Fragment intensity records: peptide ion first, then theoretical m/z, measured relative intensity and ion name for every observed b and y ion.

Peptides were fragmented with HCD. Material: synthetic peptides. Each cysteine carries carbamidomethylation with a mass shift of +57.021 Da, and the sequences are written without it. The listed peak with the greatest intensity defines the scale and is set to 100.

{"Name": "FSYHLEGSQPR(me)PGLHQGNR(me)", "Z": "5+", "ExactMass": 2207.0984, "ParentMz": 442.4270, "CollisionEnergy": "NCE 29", "mzs": [189.1346, 244.6324, 268.1186, 303.1775, 313.1619, 360.1990, 387.2196, 446.7410, 477.9236, 488.2576, 520.9379, 535.2300, 558.6325, 580.3258, 604.3188, 625.3165, 644.3551, 687.8711, 716.3818, 735.8599, 780.9031, 792.4019, 837.4451, 892.4748], "intensities": [20, 3, 3, 3, 31, 82, 3, 20, 33, 92, 41, 8, 39, 74, 47, 8, 12, 19, 100, 9, 75, 3, 7, 9], "ion": ["y1", "y4++", "b4++", "y2", "y5++", "y3", "y10+++", "y8++", "y13+++", "y4", "y14+++", "b4", "y15+++", "y10++", "y16+++", "y5", "y11++", "y12++", "y13++", "b13++", "y14++", "b14++", "y15++", "y8"]}

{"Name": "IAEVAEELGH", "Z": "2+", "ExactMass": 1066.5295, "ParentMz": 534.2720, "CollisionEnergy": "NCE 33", "mzs": [156.0768, 185.1284, 213.0982, 314.1711, 326.1823, 328.1559, 377.6901, 413.2395, 455.2249, 584.2675, 655.3046, 742.3618, 754.3730, 883.4156, 954.4527], "intensities": [47, 100, 60, 55, 35, 5, 2, 5, 21, 20, 52, 2, 25, 24, 23], "ion": ["y1", "b2", "y2", "b3", "y3", "y6++", "y7++", "b4", "y4", "y5", "y6", "b7", "y7", "y8", "y9"]}

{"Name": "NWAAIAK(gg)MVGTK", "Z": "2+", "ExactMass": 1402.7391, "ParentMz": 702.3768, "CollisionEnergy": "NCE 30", "mzs": [147.1128, 248.1605, 301.1295, 305.1819, 372.1666, 404.2504, 443.2037, 481.2786, 516.7972, 535.2908, 552.3157, 556.2878, 627.3250, 645.3553, 777.4287, 848.4658, 869.4628, 961.5499, 1032.5870, 1099.5717, 1103.6241], "intensities": [7, 5, 80, 20, 64, 12, 38, 4, 3, 17, 6, 7, 3, 16, 26, 74, 2, 55, 81, 2, 100], "ion": ["y1", "y2", "b2", "y3", "b3", "y4", "b4", "y8++", "y9++", "y5", "y10++", "b5", "b6", "y11++", "y6", "y7", "b7", "y8", "y9", "b9", "y10"]}

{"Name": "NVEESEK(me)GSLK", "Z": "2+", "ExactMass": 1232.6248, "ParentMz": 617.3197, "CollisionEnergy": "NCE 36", "mzs": [147.1128, 214.1186, 260.1969, 343.1612, 347.2289, 381.7214, 404.2504, 446.2427, 472.2038, 510.7640, 546.3610, 560.2982, 675.4036, 762.4356, 887.4105, 891.4782, 974.4425, 1020.5208, 1087.5266, 1119.5892], "intensities": [20, 46, 5, 14, 2, 4, 8, 6, 2, 20, 18, 18, 7, 34, 2, 41, 8, 100, 3, 3], "ion": ["y1", "b2", "y2", "b3", "y3", "y7++", "y4", "y8++", "b4", "y9++", "y5", "y10++", "y6", "y7", "b8", "y8", "b9", "y9", "b10", "y10"]}

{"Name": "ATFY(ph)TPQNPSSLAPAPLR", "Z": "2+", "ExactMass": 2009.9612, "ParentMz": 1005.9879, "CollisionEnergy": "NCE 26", "mzs": [175.1190, 385.2558, 553.3456, 563.1901, 624.3828, 664.2378, 674.3726, 724.8964, 737.4669, 824.4988, 889.3492, 1003.3921, 1008.5837, 1122.6266, 1347.7379, 1448.7856, 1458.6301], "intensities": [11, 21, 67, 19, 31, 17, 23, 18, 4, 7, 5, 16, 89, 27, 100, 22, 12], "ion": ["y1", "y3", "y5", "b4", "y6", "b5", "y13++", "y14++", "y7", "y8", "b7", "b8", "y10", "y11", "y13", "y14", "b13"]}

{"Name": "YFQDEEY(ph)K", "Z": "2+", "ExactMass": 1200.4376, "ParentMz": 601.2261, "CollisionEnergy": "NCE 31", "mzs": [147.1128, 311.1390, 390.1425, 446.1602, 519.1851, 519.6945, 648.2277, 763.2546, 891.3132, 1038.3816], "intensities": [31, 34, 74, 13, 28, 10, 26, 100, 22, 47], "ion": ["y1", "b2", "y2", "y6++", "y3", "y7++", "y4", "y5", "y6", "y7"]}

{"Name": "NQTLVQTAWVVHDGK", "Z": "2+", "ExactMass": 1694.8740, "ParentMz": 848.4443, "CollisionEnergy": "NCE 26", "mzs": [147.1128, 204.1343, 243.1088, 319.1612, 344.1565, 456.2201, 457.2405, 555.2885, 556.3090, 727.3936, 791.4229, 840.4363, 1012.5211, 1140.5796, 1141.6000, 1352.7321, 1453.7798], "intensities": [14, 11, 43, 11, 15, 28, 11, 14, 28, 25, 32, 100, 26, 51, 12, 12, 12], "ion": ["y1", "y2", "b2", "y3", "b3", "y4", "b4", "y5", "b5", "y13++", "y14++", "y7", "y9", "y10", "b10", "y12", "y13"]}

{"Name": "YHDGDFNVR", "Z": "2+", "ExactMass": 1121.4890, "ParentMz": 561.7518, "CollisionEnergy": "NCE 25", "mzs": [175.1190, 301.1295, 416.1565, 480.2201, 535.2987, 588.2049, 650.3256, 707.3471, 822.3741], "intensities": [4, 71, 14, 75, 11, 5, 2, 23, 100], "ion": ["y1", "b2", "b3", "y8++", "y4", "b5", "y5", "y6", "y7"]}

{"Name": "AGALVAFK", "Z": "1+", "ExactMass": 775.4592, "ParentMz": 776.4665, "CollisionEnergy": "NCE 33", "mzs": [129.0659, 147.1128, 200.1030, 294.1812, 313.1870, 365.2183, 412.2554, 464.2867, 483.2926, 577.3708, 630.3610, 648.4079, 705.4294], "intensities": [3, 26, 50, 49, 100, 100, 56, 47, 43, 11, 8, 5, 3], "ion": ["b2", "y1", "b3", "y2", "b4", "y3", "b5", "y4", "b6", "y5", "b7", "y6", "y7"]}